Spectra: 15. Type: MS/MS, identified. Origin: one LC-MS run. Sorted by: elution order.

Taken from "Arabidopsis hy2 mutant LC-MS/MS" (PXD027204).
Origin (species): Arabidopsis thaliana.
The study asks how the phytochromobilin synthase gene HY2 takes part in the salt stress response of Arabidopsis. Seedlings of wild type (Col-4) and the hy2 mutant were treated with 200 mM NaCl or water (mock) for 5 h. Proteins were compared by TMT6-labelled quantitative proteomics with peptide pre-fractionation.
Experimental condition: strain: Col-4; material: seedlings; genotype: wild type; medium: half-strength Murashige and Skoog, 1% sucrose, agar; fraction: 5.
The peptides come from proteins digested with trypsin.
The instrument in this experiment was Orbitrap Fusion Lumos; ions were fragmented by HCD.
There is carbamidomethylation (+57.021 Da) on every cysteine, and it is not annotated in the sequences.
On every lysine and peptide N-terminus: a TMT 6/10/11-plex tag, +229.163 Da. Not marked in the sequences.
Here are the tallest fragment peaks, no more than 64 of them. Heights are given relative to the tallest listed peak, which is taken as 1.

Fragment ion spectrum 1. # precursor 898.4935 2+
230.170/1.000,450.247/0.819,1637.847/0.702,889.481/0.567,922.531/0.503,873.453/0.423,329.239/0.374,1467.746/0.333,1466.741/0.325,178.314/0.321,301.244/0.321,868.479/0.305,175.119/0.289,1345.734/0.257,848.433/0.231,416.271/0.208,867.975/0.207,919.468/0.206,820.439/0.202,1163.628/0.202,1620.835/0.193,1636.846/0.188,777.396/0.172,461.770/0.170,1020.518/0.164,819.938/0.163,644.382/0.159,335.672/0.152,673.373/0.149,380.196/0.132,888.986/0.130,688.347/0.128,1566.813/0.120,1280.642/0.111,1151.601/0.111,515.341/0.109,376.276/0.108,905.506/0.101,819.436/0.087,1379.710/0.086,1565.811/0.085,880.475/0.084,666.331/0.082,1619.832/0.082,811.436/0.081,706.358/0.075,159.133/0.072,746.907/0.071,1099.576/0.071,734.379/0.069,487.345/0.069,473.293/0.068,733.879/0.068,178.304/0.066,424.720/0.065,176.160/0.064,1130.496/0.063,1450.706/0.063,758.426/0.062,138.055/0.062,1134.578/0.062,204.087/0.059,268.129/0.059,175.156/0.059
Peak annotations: {"y1": 175.119, "y3": 450.247, "y5": 922.531, "y5++": 461.770, "y7": 1151.601, "y8": 1280.642, "y9": 1379.710, "y10": 1466.741, "y10++": 733.879, "b1": 329.239, "b2": 416.271, "b3": 515.341, "b4": 644.382, "b5": 758.426, "b6": 873.453, "b8": 1345.734, "b8++": 673.373, "b9++": 746.907, "y5-NH3": 905.506, "y7-NH3": 1134.578, "a1": 301.244, "a3": 487.345, "precursor-H2O++": 888.986, "precursor-NH3++": 889.481, "int DK": 473.293, "intact tag": 230.170, "y10++ iso1": 734.379, "y10 iso1": 1467.746}
Ranking: {"VSVENDKDFQR as its M+1 isotope": "almost certain, 99%"}
Monoisotopic mass: 1793.9678 Da
Matched intensity: 58%
Stretches of unproven order: K7-D8

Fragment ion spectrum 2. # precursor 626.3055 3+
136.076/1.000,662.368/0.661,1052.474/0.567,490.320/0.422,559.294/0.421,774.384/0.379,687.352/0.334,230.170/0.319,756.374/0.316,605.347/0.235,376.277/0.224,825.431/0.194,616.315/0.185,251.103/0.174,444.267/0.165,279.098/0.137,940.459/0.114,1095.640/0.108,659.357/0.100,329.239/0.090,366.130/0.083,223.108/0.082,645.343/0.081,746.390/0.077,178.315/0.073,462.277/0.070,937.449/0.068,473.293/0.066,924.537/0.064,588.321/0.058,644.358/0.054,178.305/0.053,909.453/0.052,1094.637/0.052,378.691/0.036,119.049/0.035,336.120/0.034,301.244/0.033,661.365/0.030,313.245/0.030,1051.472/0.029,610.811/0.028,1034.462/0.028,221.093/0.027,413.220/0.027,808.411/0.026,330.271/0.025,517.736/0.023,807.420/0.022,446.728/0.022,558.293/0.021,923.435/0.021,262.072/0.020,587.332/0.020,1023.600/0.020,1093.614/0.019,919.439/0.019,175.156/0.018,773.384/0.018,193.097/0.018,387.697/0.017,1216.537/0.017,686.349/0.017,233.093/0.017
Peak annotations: {"y1": 376.277, "y2": 490.320, "y3": 605.347, "y4": 662.368, "y5": 825.431, "y5++": 413.220, "y6": 940.459, "b1": 329.239, "b2": 444.267, "b3": 559.294, "b4": 616.315, "b5": 687.352, "b6": 774.384, "b7": 937.449, "b8": 1052.474, "y2-NH3": 473.293, "y3-H2O": 587.332, "y3-NH3": 588.321, "y4-H2O": 644.358, "y4-NH3": 645.343, "y5-H2O": 807.420, "y5-NH3": 808.411, "y6-NH3": 923.435, "b6-H2O": 756.374, "b7-H2O": 919.439, "b8-H2O": 1034.462, "a1": 301.244, "a5": 659.357, "a6": 746.390, "a7": 909.453, "int YG-CO": 193.097, "int YG": 221.093, "int SY-CO": 223.108, "int SY-H2O": 233.093, "int SY": 251.103, "int YD": 279.098, "int DYG": 336.120, "int SYD": 366.130, "Y immonium": 136.076, "intact tag": 230.170}
Ranking: {"VDN(+0.98)GASYDYGDNK": "almost certain, 99%"}
Monoisotopic mass: 1875.8892 Da
Matched intensity: 89%
Stretches of unproven order: none

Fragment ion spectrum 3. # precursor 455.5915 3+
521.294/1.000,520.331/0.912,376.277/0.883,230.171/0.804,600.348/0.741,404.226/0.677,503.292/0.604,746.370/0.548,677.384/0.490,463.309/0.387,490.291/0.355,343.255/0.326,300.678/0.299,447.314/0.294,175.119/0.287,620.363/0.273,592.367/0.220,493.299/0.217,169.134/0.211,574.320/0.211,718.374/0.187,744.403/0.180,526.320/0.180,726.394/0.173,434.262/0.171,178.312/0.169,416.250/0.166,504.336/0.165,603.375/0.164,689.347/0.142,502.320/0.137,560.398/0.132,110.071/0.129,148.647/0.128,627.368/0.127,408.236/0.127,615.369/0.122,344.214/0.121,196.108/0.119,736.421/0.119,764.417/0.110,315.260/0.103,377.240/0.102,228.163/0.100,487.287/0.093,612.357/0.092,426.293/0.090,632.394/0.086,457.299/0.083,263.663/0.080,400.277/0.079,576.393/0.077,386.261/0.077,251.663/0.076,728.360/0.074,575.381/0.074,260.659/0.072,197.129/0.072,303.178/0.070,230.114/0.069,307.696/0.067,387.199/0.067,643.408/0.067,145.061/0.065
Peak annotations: {"y1": 175.119, "y2": 303.178, "y3": 404.226, "y4": 503.292, "y5": 600.348, "y5++": 300.678, "y7": 744.403, "b1": 377.240, "b2": 434.262, "b3": 521.294, "b4": 620.363, "b5": 677.384, "b6": 764.417, "y3-NH3": 387.199, "y7-H2O": 726.394, "b2-H2O": 416.250, "a3": 493.299, "a4": 592.367, "a6": 736.421, "intact tag": 230.171}
Ranking: {"FGSVGSPVTQR as its M+1 isotope": "almost certain, 99%"}
Monoisotopic mass: 1362.7459 Da
Matched intensity: 46%
Stretches of unproven order: none

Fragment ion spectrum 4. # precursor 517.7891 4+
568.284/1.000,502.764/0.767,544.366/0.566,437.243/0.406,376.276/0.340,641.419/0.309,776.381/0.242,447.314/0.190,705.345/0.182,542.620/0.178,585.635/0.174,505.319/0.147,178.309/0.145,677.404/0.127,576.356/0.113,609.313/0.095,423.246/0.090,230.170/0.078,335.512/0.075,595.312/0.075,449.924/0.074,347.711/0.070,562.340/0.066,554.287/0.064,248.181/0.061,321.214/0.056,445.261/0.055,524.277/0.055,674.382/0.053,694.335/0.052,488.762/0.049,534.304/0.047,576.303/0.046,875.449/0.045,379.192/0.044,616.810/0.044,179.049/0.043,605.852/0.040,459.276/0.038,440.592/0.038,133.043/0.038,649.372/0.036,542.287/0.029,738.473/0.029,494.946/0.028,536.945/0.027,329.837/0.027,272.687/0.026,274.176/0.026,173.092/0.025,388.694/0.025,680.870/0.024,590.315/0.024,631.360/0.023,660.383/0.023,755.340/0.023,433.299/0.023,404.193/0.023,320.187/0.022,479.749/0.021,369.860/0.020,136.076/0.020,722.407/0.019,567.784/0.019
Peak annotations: {"y1": 376.276, "y2": 447.314, "y3": 544.366, "y3++": 272.687, "y4": 641.419, "y4++": 321.214, "y5": 738.473, "b2": 445.261, "b6++": 437.243, "b7++": 502.764, "b8++": 568.284, "b9++": 616.810, "b11-NH3++": 705.345, "intact tag": 230.170}
Ranking: {"TNPPPHMMPPPPPAK as its M+1 isotope": "almost certain, 99%"}
Monoisotopic mass: 2066.1211 Da
Matched intensity: 58%
Stretches of unproven order: T1-N2, P3-H6

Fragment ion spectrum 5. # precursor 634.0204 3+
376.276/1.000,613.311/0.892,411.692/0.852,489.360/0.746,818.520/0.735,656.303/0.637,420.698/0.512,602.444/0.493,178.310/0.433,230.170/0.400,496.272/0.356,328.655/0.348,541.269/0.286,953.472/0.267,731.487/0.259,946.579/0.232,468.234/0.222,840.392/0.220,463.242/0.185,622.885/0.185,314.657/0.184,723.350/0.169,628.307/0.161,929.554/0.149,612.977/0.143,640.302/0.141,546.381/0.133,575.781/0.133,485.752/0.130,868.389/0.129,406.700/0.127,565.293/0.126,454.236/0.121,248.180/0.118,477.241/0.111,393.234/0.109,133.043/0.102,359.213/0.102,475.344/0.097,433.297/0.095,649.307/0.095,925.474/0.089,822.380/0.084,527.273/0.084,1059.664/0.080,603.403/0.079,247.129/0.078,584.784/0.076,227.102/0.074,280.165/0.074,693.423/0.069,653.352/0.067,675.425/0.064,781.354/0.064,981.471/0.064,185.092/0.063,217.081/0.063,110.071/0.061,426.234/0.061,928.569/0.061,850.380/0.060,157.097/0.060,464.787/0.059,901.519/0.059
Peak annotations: {"y1": 376.276, "y2": 489.360, "y3": 602.444, "y4": 731.487, "y5": 818.520, "y6": 946.579, "y7": 1059.664, "b1": 359.213, "b2": 496.272, "b3": 656.303, "b3++": 328.655, "b5": 840.392, "b5++": 420.698, "b6": 953.472, "b6++": 477.241, "b7++": 541.269, "b8++": 584.784, "b9++": 649.307, "y6-H2O": 928.569, "y6-NH3": 929.554, "y6-H2O++": 464.787, "b5-H2O": 822.380, "b5-H2O++": 411.692, "b6-H2O++": 468.234, "b8-H2O++": 575.781, "b9-H2O++": 640.302, "a3": 628.307, "a6": 925.474, "int PS-CO": 157.097, "int PS": 185.092, "int SE": 217.081, "int PSLQ": 426.234, "H immonium": 110.071, "C(cam) immonium": 133.043, "intact tag": 230.170}
Ranking: {"EHCPSLQSELLK as its M+1 isotope": "almost certain, 99%"}
Monoisotopic mass: 1898.0337 Da
Matched intensity: 69%
Stretches of unproven order: P4-S5

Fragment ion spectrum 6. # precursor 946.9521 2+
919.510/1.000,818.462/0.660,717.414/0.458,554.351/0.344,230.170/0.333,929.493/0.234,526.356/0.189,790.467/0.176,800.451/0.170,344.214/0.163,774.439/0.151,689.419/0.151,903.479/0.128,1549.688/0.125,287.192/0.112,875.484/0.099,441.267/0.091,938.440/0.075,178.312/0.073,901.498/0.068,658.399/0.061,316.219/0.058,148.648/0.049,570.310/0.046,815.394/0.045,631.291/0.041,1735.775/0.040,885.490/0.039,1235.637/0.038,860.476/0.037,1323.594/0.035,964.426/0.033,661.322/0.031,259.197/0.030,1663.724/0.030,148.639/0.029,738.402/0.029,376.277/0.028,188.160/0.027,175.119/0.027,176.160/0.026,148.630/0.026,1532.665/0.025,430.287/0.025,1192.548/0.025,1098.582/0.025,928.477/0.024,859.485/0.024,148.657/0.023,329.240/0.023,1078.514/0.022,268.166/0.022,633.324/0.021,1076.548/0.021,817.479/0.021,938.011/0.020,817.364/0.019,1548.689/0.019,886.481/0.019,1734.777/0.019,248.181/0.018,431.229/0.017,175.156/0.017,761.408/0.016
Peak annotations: {"y1": 175.119, "y5": 631.291, "y7": 817.364, "y8": 964.426, "y13": 1548.689, "b1": 344.214, "b2": 441.267, "b3": 570.310, "b5": 815.394, "b6": 928.477, "a1": 316.219, "intact tag": 230.170, "y13 iso1": 1549.688}
Ranking: {"NPEMNLFGENNNNR as its M+1 isotope": "highly likely, 90%"}
Monoisotopic mass: 1890.8845 Da
Matched intensity: 17%
Stretches of unproven order: M4-N5, G8-E9

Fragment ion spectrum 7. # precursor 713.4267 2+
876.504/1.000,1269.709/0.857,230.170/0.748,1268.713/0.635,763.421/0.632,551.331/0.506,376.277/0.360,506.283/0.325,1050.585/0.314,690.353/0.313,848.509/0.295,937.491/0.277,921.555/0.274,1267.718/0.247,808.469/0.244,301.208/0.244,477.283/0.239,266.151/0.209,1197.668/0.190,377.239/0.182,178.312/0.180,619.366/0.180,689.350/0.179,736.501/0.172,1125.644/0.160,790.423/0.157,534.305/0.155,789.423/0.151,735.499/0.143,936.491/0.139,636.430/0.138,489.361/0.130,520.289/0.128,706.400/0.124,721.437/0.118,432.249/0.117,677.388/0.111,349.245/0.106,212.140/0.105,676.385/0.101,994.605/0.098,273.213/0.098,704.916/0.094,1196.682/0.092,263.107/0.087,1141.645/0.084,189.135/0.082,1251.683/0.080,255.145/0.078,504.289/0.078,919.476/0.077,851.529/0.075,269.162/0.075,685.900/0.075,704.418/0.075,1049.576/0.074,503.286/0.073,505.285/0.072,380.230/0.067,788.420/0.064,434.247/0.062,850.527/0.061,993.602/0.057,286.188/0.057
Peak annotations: {"y1": 376.277, "y2": 489.361, "y3": 636.430, "y4": 735.499, "y5": 850.527, "y6": 921.555, "b1": 301.208, "b2": 432.249, "b3": 503.286, "b5": 689.350, "b6": 788.420, "a1": 273.213, "intact tag": 230.170, "b3 iso1": 504.289, "b5 iso1": 690.353, "y4 iso1": 736.501, "b6 iso1": 789.423, "b6 iso2": 790.423, "y5 iso1": 851.529}
Ranking: {"AMAADVFIK as its M+2 isotope": "highly likely, 90%"}
Monoisotopic mass: 1422.8311 Da
Matched intensity: 28%
Stretches of unproven order: none

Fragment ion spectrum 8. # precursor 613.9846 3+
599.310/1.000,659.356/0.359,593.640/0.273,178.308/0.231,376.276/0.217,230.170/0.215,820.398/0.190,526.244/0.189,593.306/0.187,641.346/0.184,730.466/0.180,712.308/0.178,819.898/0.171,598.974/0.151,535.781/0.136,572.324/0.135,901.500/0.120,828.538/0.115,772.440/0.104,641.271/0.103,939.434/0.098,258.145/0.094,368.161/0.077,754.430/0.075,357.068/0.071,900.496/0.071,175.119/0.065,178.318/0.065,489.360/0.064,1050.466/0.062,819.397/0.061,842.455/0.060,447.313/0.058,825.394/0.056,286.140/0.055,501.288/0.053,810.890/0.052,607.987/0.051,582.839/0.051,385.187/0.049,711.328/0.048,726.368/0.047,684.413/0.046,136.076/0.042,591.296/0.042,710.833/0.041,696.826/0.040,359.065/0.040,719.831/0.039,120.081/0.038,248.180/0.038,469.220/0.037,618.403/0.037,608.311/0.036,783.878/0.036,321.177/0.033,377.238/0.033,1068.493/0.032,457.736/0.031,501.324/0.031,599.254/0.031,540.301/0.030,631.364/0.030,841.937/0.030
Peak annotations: {"y1": 175.119, "y3": 469.220, "y4": 526.244, "y5": 641.271, "y6": 712.308, "y7": 825.394, "y8": 939.434, "b3": 501.288, "b4": 572.324, "b5": 659.356, "b6": 772.440, "b7": 900.496, "y9-NH3": 1050.466, "b5-H2O": 641.346, "b6-H2O": 754.430, "a5": 631.364, "Y immonium": 136.076, "intact tag": 230.170, "b7 iso1": 901.500}
Ranking: {"AAEASIQNLADGYMR as its M+1 isotope": "almost certain, 99%"}
Monoisotopic mass: 1837.9195 Da
Matched intensity: 33%
Stretches of unproven order: A1-E3, Y13-M14

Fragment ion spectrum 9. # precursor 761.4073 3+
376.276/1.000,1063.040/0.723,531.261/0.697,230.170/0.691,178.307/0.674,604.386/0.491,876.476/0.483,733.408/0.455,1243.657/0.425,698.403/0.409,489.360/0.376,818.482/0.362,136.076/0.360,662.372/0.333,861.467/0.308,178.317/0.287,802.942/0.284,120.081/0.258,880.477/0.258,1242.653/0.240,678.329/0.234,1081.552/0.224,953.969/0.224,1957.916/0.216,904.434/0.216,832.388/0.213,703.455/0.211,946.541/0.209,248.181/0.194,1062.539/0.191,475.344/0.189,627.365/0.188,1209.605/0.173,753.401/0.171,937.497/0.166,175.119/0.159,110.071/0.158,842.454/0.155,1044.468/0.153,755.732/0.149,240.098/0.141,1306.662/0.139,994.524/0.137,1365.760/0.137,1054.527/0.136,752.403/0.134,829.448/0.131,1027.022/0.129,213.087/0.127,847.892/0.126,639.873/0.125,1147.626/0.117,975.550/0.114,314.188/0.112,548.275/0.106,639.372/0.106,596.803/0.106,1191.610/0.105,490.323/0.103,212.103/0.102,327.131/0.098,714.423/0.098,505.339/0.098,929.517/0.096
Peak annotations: {"y1": 175.119, "y7": 880.477, "y11": 1209.605, "y12": 1306.662, "b4": 627.365, "b5": 698.403, "b6": 861.467, "y12-CH4SO": 1242.653, "F immonium": 120.081, "Y immonium": 136.076, "intact tag": 230.170, "y12-CH4SO iso1": 1243.657}
Ranking: {"SPNVAYLPGGQSM(+15.99)LFALNR as its M+2 isotope": "highly likely, 85%"}
Monoisotopic mass: 2279.1935 Da
Matched intensity: 23%
Stretches of unproven order: S1-V4, G9-S12, M13-N18
Likely interfering peptide: FLGNAFGGSQQQDVDLK, 3+, precursor 761.41. Ions: y1 376.276, y2 489.360, b2 490.323, y3 604.386, y4 703.455, y5 818.482, y6 946.541

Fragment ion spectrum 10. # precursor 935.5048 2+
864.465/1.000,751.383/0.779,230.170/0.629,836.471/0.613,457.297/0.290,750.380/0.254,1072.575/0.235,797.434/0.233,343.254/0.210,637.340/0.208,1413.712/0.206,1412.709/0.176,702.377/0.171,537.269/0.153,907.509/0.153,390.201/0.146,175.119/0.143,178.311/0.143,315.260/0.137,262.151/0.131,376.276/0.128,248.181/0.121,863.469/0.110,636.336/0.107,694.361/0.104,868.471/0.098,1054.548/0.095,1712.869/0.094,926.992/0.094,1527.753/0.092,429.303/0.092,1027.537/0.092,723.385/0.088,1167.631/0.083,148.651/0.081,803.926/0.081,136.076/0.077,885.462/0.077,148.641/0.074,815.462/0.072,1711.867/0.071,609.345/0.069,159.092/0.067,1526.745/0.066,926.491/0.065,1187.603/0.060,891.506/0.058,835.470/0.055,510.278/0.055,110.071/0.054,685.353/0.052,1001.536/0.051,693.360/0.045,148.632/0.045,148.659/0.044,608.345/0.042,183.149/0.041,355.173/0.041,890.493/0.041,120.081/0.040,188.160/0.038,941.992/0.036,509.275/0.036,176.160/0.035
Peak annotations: {"y1": 175.119, "y2": 262.151, "y6": 702.377, "y7": 815.462, "y8": 1001.536, "y9": 1072.575, "y10": 1187.603, "y12": 1412.709, "y13": 1526.745, "b1": 343.254, "b2": 457.297, "b5": 797.434, "b6": 868.471, "b7": 1054.548, "b8": 1167.631, "y6-NH3": 685.353, "a1": 315.260, "a2": 429.303, "precursor-NH3++": 926.491, "W immonium": 159.092, "intact tag": 230.170, "precursor-NH3++ iso1": 926.992, "y12 iso1": 1413.712, "y13 iso1": 1527.753}
Ranking: {"LNPQDAWLPITESR as its M+1 isotope": "highly likely, 90%"}
Monoisotopic mass: 1867.9995 Da
Matched intensity: 39%
Stretches of unproven order: P3-Q4, P9-E12

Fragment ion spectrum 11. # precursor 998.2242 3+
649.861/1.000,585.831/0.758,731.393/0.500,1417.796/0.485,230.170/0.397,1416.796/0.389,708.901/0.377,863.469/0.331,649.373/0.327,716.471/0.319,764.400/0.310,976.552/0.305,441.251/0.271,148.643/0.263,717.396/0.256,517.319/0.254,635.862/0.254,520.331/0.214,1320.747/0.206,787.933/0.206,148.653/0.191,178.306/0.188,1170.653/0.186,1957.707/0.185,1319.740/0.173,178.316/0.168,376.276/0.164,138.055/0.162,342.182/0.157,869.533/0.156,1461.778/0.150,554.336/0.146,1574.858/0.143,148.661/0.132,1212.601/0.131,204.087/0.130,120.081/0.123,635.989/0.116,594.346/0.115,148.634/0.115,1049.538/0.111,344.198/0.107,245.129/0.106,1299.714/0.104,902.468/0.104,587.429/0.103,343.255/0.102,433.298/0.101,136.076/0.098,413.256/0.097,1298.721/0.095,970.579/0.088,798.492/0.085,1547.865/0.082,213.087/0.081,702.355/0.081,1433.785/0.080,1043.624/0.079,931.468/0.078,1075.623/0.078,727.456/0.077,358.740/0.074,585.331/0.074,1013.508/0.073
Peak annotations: {"y1": 376.276, "y2": 433.298, "y3": 520.331, "y4": 649.373, "y5": 764.400, "y6": 863.469, "y7": 976.552, "y8": 1075.623, "y10": 1319.740, "y11": 1416.796, "y11++": 708.901, "b1": 587.429, "b2": 716.471, "b2++": 358.740, "b7": 1170.653, "b7++": 585.831, "b8": 1298.721, "b8++": 649.861, "b9": 1461.778, "b9++": 731.393, "b10": 1574.858, "b10++": 787.933, "a9": 1433.785, "int PF": 245.129, "int PPF": 342.182, "int PFV": 344.198, "int PPFV": 441.251, "int PPFVI": 554.336, "F immonium": 120.081, "Y immonium": 136.076, "intact tag": 230.170, "b8 iso1": 1299.714, "y10 iso1": 1320.747, "y11 iso1": 1417.796}
Ranking: {"KEPGANDQYLPPFVIVDESGK as its M+2 isotope": "almost certain, 99%"}
Monoisotopic mass: 2989.6369 Da
Matched intensity: 68%
Stretches of unproven order: P3-D7, P12-F13

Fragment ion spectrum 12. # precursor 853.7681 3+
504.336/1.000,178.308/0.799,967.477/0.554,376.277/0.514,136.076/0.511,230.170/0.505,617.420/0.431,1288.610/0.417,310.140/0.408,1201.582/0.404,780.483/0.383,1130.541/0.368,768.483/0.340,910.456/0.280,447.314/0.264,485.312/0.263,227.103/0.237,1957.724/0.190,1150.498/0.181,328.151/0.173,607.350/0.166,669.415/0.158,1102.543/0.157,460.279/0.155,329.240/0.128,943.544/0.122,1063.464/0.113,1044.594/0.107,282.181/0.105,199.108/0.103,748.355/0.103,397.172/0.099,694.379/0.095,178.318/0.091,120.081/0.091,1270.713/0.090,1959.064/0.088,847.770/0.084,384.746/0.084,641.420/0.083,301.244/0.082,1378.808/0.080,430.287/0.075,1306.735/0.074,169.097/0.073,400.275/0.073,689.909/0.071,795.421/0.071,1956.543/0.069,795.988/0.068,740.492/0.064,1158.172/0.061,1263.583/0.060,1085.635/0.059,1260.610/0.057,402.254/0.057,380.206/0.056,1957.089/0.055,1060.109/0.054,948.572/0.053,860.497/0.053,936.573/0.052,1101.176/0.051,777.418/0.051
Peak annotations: {"y1": 376.277, "y2": 447.314, "y3": 504.336, "y4": 617.420, "y5": 780.483, "y6": 943.544, "y7": 1044.594, "b1": 329.240, "b2": 460.279, "b3": 607.350, "b4": 694.379, "b5": 795.421, "b6": 910.456, "b7": 967.477, "b8": 1130.541, "b9": 1201.582, "b10": 1288.610, "y2-NH3": 430.287, "b5-H2O": 777.418, "a1": 301.244, "a8": 1102.543, "a10": 1260.610, "int PE-CO": 199.108, "int PE": 227.103, "int PET-H2O": 310.140, "int PET": 328.151, "F immonium": 120.081, "Y immonium": 136.076, "intact tag": 230.170}
Ranking: {"VMFSTDGYASPETYYLGAK as its M+1 isotope": "almost certain, 99%"}
Monoisotopic mass: 2557.2816 Da
Matched intensity: 66%
Stretches of unproven order: P11-E12

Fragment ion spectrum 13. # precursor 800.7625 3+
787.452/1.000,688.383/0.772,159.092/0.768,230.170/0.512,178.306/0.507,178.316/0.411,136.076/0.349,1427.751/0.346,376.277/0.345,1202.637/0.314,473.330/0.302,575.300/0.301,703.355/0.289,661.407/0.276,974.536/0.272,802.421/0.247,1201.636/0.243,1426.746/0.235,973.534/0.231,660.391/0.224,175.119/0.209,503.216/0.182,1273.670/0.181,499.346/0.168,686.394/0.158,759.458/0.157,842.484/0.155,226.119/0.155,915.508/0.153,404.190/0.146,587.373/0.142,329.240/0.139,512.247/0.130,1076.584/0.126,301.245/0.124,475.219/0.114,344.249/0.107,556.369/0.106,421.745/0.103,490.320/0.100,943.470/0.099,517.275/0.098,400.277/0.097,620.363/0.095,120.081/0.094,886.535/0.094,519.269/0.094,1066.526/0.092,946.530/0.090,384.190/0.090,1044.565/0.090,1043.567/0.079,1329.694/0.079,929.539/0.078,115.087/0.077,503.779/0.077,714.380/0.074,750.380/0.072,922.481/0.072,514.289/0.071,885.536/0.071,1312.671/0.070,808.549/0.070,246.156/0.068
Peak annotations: {"y1": 175.119, "y4": 404.190, "y5": 517.275, "y6": 703.355, "y7": 802.421, "y8": 915.508, "y9": 1043.567, "y11": 1201.636, "y12": 1329.694, "y13": 1426.746, "b4": 575.300, "b5": 688.383, "b6": 787.452, "b7": 973.534, "y12-NH3": 1312.671, "a5": 660.391, "a6": 759.458, "int PQGT": 384.190, "int PQGTQ": 512.247, "W immonium": 159.092, "intact tag": 230.170, "b7 iso1": 974.536, "y9 iso1": 1044.565, "y11 iso1": 1202.637, "y13 iso1": 1427.751}
Ranking: {"NSGSLVWPQGTQIVWIGGDR as its M+1 isotope": "almost certain, 99%"}
Monoisotopic mass: 2398.2596 Da
Matched intensity: 55%
Stretches of unproven order: N1-S4, G10-T11, G17-D19

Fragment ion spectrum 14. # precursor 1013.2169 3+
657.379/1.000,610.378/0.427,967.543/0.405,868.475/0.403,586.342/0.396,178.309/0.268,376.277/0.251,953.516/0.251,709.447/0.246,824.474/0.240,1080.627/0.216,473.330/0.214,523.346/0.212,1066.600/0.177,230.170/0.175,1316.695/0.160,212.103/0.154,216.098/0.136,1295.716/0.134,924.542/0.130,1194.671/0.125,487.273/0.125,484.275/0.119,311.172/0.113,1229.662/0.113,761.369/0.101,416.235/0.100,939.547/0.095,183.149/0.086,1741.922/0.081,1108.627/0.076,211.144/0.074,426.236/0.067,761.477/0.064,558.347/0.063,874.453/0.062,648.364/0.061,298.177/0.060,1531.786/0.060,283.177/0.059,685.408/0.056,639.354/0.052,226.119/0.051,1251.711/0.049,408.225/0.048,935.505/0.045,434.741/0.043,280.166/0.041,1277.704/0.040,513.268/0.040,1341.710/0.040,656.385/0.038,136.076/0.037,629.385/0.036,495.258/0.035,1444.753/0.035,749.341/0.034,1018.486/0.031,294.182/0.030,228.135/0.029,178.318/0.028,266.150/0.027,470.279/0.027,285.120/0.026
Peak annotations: {"y1": 376.277, "y2": 523.346, "y3": 610.378, "y4": 709.447, "y5": 824.474, "y6": 953.516, "y7": 1066.600, "y8": 1229.662, "y9": 1316.695, "y10": 1444.753, "y11": 1531.786, "y13": 1741.922, "b2": 416.235, "b3": 487.273, "b4": 586.342, "b5": 657.379, "b7": 868.475, "b8": 967.543, "b9": 1080.627, "b10": 1194.671, "b11": 1295.716, "y6-H2O": 935.505, "b11-H2O": 1277.704, "a4": 558.347, "a5": 629.385, "a8": 939.547, "int PL-CO": 183.149, "int PL": 211.144, "int PN": 212.103, "int NT": 216.098, "int IN": 228.135, "int PLS-H2O": 280.166, "int PLS": 298.177, "int PNV": 311.172, "int INTP": 426.236, "int PLSQS": 513.268, "Y immonium": 136.076, "intact tag": 230.170}
Ranking: {"AN(+0.98)AVAPNVINTPLSQSYLEDVSFK as its M+1 isotope": "highly likely, 90%"}
Monoisotopic mass: 3035.6221 Da
Matched intensity: 79%
Stretches of unproven order: A1-N2, P6-N7, P12-L13

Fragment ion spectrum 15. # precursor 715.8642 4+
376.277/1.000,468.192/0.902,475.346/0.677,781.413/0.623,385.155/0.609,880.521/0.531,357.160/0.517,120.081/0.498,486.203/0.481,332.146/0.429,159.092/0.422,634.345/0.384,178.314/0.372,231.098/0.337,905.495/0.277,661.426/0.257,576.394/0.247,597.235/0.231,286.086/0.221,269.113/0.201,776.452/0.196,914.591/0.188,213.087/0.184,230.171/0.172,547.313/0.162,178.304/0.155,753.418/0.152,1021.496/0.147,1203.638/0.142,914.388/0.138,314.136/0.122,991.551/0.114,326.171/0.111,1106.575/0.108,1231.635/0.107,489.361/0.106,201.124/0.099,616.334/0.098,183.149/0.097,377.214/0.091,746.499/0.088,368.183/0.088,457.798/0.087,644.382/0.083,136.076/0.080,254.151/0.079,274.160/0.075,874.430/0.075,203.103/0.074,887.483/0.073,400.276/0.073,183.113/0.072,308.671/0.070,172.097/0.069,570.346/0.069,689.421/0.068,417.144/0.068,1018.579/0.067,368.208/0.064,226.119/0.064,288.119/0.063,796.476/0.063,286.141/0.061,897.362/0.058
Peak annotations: {"y1": 376.277, "y2": 475.346, "y3": 661.426, "y4": 776.452, "y5": 905.495, "y6": 1018.579, "b2": 400.276, "b3": 547.313, "b4": 634.345, "b5": 781.413, "b7": 991.551, "b8": 1106.575, "y5-H2O": 887.483, "b4-CH4SO": 570.346, "b4-H2O": 616.334, "a5": 753.418, "int LDG": 286.141, "int PLD": 326.171, "F immonium": 120.081, "W immonium": 159.092, "intact tag": 230.171}
Ranking: {"GLM(+15.99)SFPLDGNNSTDFIEDWVK as its M+1 isotope": "almost certain, 98%"}
Monoisotopic mass: 2858.4202 Da
Matched intensity: 41%
Stretches of unproven order: G1-L2, P6-L7, G9-F15